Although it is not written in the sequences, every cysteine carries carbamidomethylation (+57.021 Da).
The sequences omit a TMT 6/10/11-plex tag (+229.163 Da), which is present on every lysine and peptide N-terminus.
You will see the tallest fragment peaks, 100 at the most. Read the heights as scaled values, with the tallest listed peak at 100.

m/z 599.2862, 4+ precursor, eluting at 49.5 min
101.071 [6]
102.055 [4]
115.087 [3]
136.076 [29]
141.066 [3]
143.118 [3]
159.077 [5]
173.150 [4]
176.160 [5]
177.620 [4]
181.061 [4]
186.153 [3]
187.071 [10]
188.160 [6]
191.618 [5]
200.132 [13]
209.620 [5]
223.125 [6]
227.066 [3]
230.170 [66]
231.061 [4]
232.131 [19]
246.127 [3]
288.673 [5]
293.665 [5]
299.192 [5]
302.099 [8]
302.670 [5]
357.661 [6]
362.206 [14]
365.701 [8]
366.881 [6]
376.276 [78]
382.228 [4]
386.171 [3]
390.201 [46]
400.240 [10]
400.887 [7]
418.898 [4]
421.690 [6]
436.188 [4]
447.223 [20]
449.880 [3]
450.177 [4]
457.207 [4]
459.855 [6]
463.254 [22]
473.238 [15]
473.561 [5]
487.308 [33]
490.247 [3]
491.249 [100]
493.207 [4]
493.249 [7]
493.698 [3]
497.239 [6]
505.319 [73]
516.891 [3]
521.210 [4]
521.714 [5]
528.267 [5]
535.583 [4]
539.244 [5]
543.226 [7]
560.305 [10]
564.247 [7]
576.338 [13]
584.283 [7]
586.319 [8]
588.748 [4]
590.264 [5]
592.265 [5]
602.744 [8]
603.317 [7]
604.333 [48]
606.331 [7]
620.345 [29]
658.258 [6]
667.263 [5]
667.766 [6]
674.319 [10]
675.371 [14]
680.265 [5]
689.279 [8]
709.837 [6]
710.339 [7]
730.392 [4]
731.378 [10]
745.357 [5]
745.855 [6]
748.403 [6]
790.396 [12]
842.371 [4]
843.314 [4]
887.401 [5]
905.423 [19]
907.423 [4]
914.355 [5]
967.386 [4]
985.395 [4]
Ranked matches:
#1 CTLADDAAYEVAVQDEK with a calcium ion in place of two protons (+37.947 Da) (unlocalised) - 90%
Identified fragments:
ion	m/z
immonium Q	101.071
immonium E	102.055
immonium Y	136.076
internal AD-CO	159.077
internal AD	187.071
intact tag	230.170
internal DD	231.061
internal ADD	302.099
a(1)	362.206
y(4)-H2O^2+	365.701
y(1)	376.276
b(1)	390.201
a(2)	463.254
b(2)-H2O	473.238
y(2)-H2O	487.308
b(2)	491.249
y(2)	505.319
a(3)	576.338
b(3)-H2O	586.319
y(3)-NH3	603.317
b(3)	604.333
y(3)	620.345
y(9)^2+	674.319
b(4)	675.371
y(10)^2+	709.837
y(10)^2+ 13C	710.339
y(4)-H2O	730.392
y(4)-NH3	731.378
y(11)^2+	745.357
y(11)^2+ 13C	745.855
y(4)	748.403
b(5)	790.396
b(6)	905.423

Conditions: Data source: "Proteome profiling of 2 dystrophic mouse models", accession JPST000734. The sample was prepared from Mus musculus. Conditions of this sample: strain: C57BL/6 background; material: tibialis anterior muscle; health: mixed: healthy and Duchenne muscular dystrophy models; multiplexed genotypes: wild type, mdx, mdx52 (3 mice each); fraction: IEF fraction 05. enzyme=trypsin. The instrument in this experiment was Q Exactive; ions were fragmented by HCD.